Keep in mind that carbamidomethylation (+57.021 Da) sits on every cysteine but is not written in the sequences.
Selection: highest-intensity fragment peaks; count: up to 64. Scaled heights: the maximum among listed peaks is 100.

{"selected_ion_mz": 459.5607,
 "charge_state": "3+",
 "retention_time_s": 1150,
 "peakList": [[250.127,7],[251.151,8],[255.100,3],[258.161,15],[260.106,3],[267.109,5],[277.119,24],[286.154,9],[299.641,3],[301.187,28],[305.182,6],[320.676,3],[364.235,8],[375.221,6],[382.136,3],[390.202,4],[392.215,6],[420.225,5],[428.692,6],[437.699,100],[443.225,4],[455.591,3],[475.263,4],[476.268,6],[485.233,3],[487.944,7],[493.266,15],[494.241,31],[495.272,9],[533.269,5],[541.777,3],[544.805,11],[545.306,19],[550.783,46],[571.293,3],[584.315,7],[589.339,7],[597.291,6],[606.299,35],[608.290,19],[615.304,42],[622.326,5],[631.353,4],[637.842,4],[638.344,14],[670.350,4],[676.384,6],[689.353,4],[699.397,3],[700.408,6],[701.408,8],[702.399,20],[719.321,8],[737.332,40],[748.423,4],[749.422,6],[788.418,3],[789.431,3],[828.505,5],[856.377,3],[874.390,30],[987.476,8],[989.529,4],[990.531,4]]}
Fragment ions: y3 305.18; y4 392.22; y5 493.27; y6 608.29; y7 737.33; y8 874.39; y8++ 437.70; y9 987.48; y9++ 494.24; y10++ 550.78; y11++ 615.30; b2 277.12; b3 390.20; b5++ 320.68; y7-H2O 719.32; y8-H2O 856.38; y8-H2O++ 428.69; y9-H2O++ 485.23; y10-H2O++ 541.78; y11-H2O++ 606.30; internal-LH 251.15; internal-HE 267.11; internal-LLH 364.24; internal-HED 382.14
Proposed peptides:
1. FELLHEDTSGTK	0.99
PTMs: none; Molecular formula: C60H93N15O22; Theoretical neutral mass: 1375.6620 Da; Precursor error: -1.2 ppm; Backbone bonds with an ion: 9 of 11; From protein: Queuine tRNA-ribosyltransferase (tgt, Q1D3B4); Residues: 4-15; Neutral mass: 1375.660 Da; Order taken from the database: G10-K12

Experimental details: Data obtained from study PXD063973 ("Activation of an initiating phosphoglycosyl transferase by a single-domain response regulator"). The origin of the sample is Myxococcus xanthus DK 1622. The sample: strain: DK1622 background; material: cells. The proteins underwent trypsin digestion. Instrument: Orbitrap Exploris 480; fragmentation: HCD.